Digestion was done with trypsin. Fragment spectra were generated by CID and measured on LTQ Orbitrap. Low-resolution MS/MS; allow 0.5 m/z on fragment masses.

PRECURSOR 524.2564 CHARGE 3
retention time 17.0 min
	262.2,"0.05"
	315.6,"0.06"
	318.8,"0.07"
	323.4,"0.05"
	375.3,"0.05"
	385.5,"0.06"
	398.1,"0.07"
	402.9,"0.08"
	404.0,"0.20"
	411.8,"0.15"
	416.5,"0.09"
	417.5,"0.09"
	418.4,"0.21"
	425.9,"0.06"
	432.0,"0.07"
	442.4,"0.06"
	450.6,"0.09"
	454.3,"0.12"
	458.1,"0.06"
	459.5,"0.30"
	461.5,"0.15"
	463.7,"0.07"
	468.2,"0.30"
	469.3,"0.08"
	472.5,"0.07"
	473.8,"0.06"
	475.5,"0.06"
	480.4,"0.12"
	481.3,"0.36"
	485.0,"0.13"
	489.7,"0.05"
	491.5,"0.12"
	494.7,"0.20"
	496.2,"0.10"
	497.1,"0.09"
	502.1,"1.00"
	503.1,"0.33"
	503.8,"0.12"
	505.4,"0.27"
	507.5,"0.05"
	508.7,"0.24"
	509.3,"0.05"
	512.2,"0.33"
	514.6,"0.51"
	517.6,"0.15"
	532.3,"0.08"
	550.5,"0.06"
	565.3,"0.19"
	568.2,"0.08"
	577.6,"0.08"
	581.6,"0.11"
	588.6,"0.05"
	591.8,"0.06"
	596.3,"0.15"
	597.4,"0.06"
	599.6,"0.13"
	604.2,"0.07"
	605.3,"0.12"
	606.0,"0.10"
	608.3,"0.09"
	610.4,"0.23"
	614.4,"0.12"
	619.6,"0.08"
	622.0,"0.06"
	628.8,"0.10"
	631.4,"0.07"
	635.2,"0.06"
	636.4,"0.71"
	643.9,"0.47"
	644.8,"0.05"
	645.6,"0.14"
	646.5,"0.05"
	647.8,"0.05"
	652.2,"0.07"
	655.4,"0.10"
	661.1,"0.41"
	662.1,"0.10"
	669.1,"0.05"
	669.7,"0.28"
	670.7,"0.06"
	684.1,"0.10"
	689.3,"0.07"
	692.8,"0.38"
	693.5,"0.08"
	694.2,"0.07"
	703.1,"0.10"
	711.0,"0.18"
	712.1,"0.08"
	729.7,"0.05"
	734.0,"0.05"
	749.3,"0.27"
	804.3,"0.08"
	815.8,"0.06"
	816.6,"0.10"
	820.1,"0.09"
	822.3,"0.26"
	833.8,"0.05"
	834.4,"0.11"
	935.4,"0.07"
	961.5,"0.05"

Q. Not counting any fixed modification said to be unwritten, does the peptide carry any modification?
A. Yes. The peptide carries the following: oxidation on M11.

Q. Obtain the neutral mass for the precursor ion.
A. 1569.747 Da = 3 × (m/z − 1.00728).

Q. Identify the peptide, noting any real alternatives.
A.
- SIHGQSPDIAM[Oxidation]GVDK [confident, 99%]

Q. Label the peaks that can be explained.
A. 375.3 y7^2+, 411.8 b8^2+, 418.4 y4, 468.2 b9^2+, 481.3 y9^2+, 503.8 b10^2+, 565.3 y5, 606.0 b12^2+, 610.4 b6, 636.4 y6, 655.4 b13^2+, 749.3 y7, 822.3 b8, 935.4 b9, 961.5 y9